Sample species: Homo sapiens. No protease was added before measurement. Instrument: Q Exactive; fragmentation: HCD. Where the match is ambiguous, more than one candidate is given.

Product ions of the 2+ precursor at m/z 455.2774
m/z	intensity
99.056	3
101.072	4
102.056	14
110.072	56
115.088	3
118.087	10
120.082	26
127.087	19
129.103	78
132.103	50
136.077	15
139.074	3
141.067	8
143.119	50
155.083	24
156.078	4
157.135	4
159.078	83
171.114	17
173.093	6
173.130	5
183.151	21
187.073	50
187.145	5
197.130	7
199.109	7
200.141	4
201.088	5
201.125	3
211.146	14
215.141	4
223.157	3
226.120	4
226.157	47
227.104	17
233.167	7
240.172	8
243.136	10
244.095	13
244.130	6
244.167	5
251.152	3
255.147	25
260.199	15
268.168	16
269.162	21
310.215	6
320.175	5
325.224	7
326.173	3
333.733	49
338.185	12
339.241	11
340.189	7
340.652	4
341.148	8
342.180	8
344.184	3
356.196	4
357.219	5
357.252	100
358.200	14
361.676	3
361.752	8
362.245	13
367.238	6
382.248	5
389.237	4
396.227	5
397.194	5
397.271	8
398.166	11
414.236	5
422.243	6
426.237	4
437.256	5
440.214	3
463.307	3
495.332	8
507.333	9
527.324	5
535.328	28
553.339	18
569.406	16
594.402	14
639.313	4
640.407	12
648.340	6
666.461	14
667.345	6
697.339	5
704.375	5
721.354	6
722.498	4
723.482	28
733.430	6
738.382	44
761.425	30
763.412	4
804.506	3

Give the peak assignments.
y(1) 132.103; y(2) 260.199; y(3) 357.252; y(5) 569.406; y(6) 666.461; y(6)(2+) 333.733; y(7) 723.482; y(7)(2+) 362.245; b(2) 187.073; b(3) 244.095; b(4) 341.148; y(3)-H2O 339.241; b(8)-NH3 761.425; a(2) 159.078; int AGP 226.120; int GPI 268.168; int PIV 310.215; int VPK 325.224; int GPIV 367.238

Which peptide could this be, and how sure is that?
DAGPIVPKI, probability 0.99

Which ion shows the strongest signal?
That's y(3) at m/z 357.252, in other words the last 3 residues (PKI), charge 1+.